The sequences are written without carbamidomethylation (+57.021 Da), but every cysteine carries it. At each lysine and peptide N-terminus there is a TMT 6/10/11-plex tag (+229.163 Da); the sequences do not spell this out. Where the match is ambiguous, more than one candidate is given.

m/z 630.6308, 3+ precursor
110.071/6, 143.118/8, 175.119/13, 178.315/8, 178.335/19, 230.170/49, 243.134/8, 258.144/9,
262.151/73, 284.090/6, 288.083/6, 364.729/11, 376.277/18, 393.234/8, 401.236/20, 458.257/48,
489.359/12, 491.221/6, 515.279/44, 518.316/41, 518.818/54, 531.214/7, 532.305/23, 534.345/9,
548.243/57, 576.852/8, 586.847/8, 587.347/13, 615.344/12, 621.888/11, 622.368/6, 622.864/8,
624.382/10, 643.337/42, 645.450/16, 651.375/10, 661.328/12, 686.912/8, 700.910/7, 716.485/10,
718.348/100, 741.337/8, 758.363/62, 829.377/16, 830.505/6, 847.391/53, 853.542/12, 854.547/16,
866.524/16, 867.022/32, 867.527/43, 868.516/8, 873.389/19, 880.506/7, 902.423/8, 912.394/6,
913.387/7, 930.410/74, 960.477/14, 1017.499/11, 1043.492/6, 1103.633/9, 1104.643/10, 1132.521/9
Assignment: GGGGGQDN(deam)GLEGLGNDSR
Reliability: 99%
Modifications: deamidation on N8
Elemental formula: C71[13C]4H121N24[15N]O32
Precursor mass error: -0.4 ppm
Matched intensity: 61%
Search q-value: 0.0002
Protein's organism: Homo sapiens
Fragment assignments: 175.119 (y1+ +R), 262.151 (y2+ +S), 491.221 (y4+ +ND), 548.243 (y5+ +G), 661.328 (y6+ +L), 718.348 (y7+ +G), 847.391 (y8+ +E), 960.477 (y9+ +L), 1017.499 (y10+ +G), 1132.521 (y11+ +N(deam)), 401.236 (b3+ +GGG), 458.257 (b4+ +G), 515.279 (b5+ +G), 643.337 (b6+ +Q), 758.363 (b7+ +D), 873.389 (b8+ +N(deam)), 930.410 (b9+ +G), 1043.492 (b10+ +L), 531.214 (y5-NH3+), 829.377 (y8-H2O+), 741.337 (b7-NH3+), 912.394 (b9-H2O+), 913.387 (b9-NH3+), 615.344 (a6+), 902.423 (a9+), 243.134 (LE internal), 288.083 (DN(deam)G internal), 230.170 (tag ion)

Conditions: The sample was obtained from Homo sapiens. The sample: material: cultured cells. Peptides were produced with trypsin as the protease. The instrument was Orbitrap Fusion Lumos, and the fragmentation method was HCD.